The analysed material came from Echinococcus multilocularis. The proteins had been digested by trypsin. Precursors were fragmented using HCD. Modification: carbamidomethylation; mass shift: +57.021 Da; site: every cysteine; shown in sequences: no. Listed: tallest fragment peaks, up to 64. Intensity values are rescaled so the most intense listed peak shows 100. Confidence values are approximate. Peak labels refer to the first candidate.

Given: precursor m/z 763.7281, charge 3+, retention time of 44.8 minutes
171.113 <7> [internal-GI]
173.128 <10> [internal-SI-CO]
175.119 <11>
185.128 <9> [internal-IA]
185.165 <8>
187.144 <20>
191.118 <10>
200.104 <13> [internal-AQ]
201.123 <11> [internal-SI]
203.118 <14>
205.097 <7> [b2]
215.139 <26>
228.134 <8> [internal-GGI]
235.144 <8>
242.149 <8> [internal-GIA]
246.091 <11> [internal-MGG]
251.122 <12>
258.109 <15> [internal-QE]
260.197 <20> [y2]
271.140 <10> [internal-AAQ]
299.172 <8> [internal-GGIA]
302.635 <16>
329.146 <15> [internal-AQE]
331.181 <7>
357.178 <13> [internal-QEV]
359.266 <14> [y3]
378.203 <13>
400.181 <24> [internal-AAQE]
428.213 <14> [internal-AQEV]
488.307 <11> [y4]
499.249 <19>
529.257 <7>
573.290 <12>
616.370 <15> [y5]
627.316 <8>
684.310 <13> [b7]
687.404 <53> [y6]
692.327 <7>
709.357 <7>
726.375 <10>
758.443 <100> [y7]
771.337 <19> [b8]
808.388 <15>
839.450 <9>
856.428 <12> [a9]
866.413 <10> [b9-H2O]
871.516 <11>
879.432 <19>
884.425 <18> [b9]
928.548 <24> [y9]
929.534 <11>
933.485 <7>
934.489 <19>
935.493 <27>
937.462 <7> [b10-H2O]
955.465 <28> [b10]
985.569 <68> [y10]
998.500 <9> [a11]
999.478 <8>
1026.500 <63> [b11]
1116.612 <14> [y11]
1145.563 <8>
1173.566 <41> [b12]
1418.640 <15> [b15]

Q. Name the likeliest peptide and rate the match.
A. FGGGEVHSIAAFMGGIAAQEVIK 0.99